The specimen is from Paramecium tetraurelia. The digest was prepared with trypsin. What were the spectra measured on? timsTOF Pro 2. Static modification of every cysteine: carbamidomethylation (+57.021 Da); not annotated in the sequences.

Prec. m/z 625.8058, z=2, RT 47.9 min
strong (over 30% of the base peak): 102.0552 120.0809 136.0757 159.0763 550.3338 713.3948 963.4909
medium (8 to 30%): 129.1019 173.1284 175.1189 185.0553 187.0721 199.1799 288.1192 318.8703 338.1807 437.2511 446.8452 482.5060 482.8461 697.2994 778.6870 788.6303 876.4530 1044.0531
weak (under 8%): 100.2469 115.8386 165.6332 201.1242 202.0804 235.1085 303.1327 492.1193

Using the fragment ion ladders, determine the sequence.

The precursor ion (m/z 625.8058, charge 2+) has a neutral mass of 1249.597 Da.

y series, C-terminal residue first, counted from water plus a proton (19.018):
y1 175.1189: +156.1011 = R
y2 338.1807: +163.0618 = Y
y3 437.2511: +99.0704 = V
y4 550.3338: +113.0827 = L/I
y5 713.3948: +163.0610 = Y
y6 876.4530: +163.0582 = Y
y7 963.4909: +87.0379 = S
Last y ion to MH+: 287.11 = a mass that would fit T + W

Starting from a proton (1.007), the b series reads from the N-terminus:
b2 159.0763: +158.0690 = a mass that would fit A + S, or G + T
b3 288.1192: +129.0429 = E

From these steps alone: [gap 158.0690]ESYYLVYR. L is written for L/I.

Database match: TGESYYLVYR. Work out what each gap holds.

158.0690: TG, 158.069 by calculation
Its calculated mass is 1249.598 Da, and the precursor gives 1249.597.

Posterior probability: 0.99
Fragment ions:
* 175.12 = y1
* 338.18 = y2
* 437.25 = y3
* 550.33 = y4
* 713.39 = y5
* 876.45 = y6
* 963.49 = y7
* 159.08 = b2
* 288.12 = b3
* 187.07 = int. GE
* 102.06 = E immonium
* 136.08 = Y immonium